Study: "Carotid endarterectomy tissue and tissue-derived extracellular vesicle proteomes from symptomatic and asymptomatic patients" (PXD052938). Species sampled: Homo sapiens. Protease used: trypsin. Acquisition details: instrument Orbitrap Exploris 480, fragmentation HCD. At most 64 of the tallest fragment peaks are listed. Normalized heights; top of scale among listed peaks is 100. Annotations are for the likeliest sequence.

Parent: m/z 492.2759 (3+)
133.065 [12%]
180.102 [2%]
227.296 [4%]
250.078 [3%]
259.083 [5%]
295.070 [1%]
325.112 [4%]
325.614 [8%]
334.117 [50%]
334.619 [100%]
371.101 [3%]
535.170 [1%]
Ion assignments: none
Rank 1: no confident match